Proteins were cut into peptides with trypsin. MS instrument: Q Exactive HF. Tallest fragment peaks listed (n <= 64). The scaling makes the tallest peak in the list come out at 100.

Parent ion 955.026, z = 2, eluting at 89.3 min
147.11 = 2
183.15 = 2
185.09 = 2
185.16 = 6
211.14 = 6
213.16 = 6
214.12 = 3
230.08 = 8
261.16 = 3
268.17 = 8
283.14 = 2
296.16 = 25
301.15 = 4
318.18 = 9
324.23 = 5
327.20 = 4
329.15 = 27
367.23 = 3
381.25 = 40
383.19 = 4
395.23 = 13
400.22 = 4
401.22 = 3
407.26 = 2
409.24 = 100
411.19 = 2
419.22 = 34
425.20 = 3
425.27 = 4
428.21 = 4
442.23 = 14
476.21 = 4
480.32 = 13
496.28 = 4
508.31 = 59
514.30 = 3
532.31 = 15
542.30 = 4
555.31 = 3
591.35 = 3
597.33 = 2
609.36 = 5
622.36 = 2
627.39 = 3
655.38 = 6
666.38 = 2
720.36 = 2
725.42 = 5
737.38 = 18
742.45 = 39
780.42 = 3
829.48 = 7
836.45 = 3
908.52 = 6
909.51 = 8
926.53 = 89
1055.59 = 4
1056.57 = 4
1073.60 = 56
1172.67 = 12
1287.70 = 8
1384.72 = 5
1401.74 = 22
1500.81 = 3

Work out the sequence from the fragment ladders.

With m/z 955.026 and charge 2+, the precursor has a neutral mass of 1908.037 Da.

y ladder, read from the C-terminal end, beginning with water plus a proton (19.018):
y1 147.11: +128.09 = K
y2 261.16: +114.05 = N
y3 318.18: +57.02 = G
y4 419.22: +101.04 = T
y5 532.31: +113.09 = L/I
y7 742.45: +210.14 = possibly L/I + P (order not shown)
y8 829.48: +87.03 = S
y9 926.53: +97.05 = P
y10 1073.60: +147.07 = F
y11 1172.67: +99.07 = V
y12 1287.70: +115.03 = D
y13 1401.74: +114.04 = N
y14 1500.81: +99.07 = V
Interval from the last y ion to the full peptide (MH+): 408.23 = an unassigned stretch

b ions, from the N-terminus, starting at a proton (1.007):
b ion 296.16: +295.15 = an unassigned stretch
b ion 409.24: +113.08 = L/I
b ion 508.31: +99.07 = V
b ion 622.36: +114.05 = N
b ion 737.38: +115.02 = D
b ion 836.45: +99.07 = V

These singly charged ions give only part of the sequence: <gap 295.15>LVNDVFPS<gap 210.14>LTGNK. I and L are not distinguished.

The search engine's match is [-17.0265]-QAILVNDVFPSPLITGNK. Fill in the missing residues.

- [-17.0265]-QAI: calculated 295.153, observed 295.15
- PL: calculated 210.137, observed 210.14
The peptide's calculated mass is 1908.036 Da.

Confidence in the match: very high
Peaks accounted for:
- 409.24: b4
- 926.53: y9
- 508.31: b5
- 1073.60: y10
- 381.25: a4
- 742.45: y7
- 419.22: y4
- 329.15: internal-VND
- 296.16: b3
- 1401.74: y13
- 737.38: b7
- 532.31: y5
- 442.23: internal-LVND
- 395.23: internal-PSPL
- 480.32: a5
- 1172.67: y11
- 318.18: y3
- 268.17: a3
- 1287.70: y12
- 230.08: internal-ND
- 909.51: y9-17
- 829.48: y8
- 185.16: internal-LV-28
- 213.16: internal-LV
- 211.14: internal-PL
- 908.52: y9-18
- 324.23: internal-PLI
- 725.42: y7-17
- 609.36: internal-PSPLIT
- 476.21: internal-NDVF
- 1055.59: y10-18
- 1056.57: y10-17
- 327.20: internal-LVN
- 425.27: internal-PLIT
- 301.15: y3-17
- 428.21: internal-VNDV
- 627.39: y6-18
- 261.16: y2
- 836.45: b8
- 1500.81: y14
- 514.30: y5-18
- 214.12: internal-VN
- 401.22: y4-18
- 185.09: internal-PS
- 622.36: b6
- 147.11: y1
- 183.15: internal-PL-28